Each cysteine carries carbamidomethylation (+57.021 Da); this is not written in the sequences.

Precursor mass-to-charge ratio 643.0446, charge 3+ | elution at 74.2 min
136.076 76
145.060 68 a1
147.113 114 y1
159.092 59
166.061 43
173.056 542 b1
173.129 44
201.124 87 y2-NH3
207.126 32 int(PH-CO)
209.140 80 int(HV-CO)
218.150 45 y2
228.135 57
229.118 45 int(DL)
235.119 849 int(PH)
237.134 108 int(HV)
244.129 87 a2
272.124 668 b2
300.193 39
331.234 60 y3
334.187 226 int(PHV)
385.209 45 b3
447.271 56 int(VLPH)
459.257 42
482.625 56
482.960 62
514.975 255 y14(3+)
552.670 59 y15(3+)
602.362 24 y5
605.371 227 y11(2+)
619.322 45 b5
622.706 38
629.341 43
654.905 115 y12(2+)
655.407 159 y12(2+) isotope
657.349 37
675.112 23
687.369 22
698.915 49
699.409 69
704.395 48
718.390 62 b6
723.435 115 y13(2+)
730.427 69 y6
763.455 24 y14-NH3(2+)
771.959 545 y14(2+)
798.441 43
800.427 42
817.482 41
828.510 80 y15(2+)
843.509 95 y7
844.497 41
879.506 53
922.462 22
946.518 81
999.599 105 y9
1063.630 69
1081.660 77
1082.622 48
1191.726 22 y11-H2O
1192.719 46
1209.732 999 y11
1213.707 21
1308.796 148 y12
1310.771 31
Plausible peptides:
* (carb)-EVLPHVPLGVIQRDLAK - 99%
Modifications: carbamylation on the N-terminus | Precursor mass error: +3.6 ppm | Matched intensity: 81% | Bond coverage: 13 of 16 | Order not shown by the fragments: P7-L8, G9-V10, R13-D14

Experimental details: Biological source: Homo sapiens. Sample conditions: strain: U2OS; treatment: hydroxyurea; time: 24 h; extract: His10-SUMO-2 conjugate purification (denaturing). The digest was prepared with trypsin. Note that fragmentation was by HCD.